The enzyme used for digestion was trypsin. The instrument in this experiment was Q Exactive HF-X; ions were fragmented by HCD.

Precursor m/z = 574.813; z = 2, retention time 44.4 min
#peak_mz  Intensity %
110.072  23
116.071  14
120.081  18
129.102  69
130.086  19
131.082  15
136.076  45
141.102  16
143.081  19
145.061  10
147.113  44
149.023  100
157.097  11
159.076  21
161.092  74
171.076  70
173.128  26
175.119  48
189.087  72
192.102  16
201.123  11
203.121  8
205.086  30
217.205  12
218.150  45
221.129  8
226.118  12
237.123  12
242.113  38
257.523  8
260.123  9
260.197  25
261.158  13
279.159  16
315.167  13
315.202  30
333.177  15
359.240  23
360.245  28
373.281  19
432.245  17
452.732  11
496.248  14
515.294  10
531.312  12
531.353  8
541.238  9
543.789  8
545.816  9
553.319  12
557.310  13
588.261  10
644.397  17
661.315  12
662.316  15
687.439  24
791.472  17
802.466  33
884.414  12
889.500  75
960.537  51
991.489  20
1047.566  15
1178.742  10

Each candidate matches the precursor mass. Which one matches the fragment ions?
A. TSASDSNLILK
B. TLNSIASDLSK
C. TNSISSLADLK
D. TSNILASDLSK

Option A.

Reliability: very strong
Peak assignments:
147.113,y1
260.197,y2
373.281,y3
687.439,y6
802.466,y7
889.500,y8
960.537,y9
1047.566,y10
189.087,b2
260.123,b3
129.102,y1-H2O
130.086,y1-NH3
171.076,b2-H2O
242.113,b3-H2O
161.092,a2
315.167,int(SNL)